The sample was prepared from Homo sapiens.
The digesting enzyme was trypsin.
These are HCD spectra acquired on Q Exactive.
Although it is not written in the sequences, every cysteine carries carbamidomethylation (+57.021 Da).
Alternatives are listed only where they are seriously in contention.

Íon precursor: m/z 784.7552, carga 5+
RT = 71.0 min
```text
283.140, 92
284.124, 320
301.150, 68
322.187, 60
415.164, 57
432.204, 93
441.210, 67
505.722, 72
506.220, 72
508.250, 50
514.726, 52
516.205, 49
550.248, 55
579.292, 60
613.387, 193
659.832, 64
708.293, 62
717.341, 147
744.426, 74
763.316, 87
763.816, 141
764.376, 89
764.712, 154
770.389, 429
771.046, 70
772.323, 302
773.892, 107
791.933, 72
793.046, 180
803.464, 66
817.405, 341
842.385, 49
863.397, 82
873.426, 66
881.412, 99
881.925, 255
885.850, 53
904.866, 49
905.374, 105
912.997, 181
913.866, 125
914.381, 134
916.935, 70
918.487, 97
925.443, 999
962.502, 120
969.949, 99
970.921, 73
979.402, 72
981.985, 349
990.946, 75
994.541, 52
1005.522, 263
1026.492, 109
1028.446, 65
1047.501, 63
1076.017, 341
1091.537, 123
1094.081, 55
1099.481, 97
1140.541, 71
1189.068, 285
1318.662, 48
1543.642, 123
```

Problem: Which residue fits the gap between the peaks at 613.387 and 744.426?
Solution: Between the peaks lies a gap of 131.039, matching methionine (M), for which the residue mass is 131.040.

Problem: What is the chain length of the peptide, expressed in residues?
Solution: 36 amino acid residues.

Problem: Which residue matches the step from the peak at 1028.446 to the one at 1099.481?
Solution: Observed 71.035, residue mass 71.037, matched to alanine (A).

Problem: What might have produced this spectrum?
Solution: ALHGEATNSM[Oxidation]ASDNQPEGMISESLDNLESMMPNKVR - high, 99%

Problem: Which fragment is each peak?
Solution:
284.124,internal PEG
322.187,b3
415.164,internal PEGM
432.204,b9-H2O++
441.210,b9++
505.722,b10-H2O++
506.220,b10-NH3++
508.250,b5
514.726,b10++
550.248,b11++
579.292,b6
613.387,y5
659.832,y11++
708.293,b14++
717.341,y12++
744.426,y6
763.316,b15-H2O++
763.816,b15-NH3++
772.323,b15++
773.892,y13++
793.046,y21+++
817.405,y14++
863.397,b9-H2O
873.426,y15-NH3++
881.412,b9
881.925,y15++
904.866,b18-H2O++
905.374,b18-NH3++
916.935,y16-NH3++
925.443,y16++
962.502,y8
979.402,b19++
981.985,y17++
1028.446,b10
1047.501,y18++
1076.017,y19++
1091.537,y9
1099.481,b11
1140.541,y20++
1189.068,y21++
1318.662,y11
1543.642,b15

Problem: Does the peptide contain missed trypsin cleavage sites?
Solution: 1, C-terminal to K34.

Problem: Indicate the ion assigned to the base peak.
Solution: m/z 925.443 corresponds to y16++, i.e. the last 16 residues (SESLDNLESMMPNKVR), charge 2+.

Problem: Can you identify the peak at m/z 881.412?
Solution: m/z 881.412, ion b9, the first 9 residues (ALHGEATNS), charge 1+.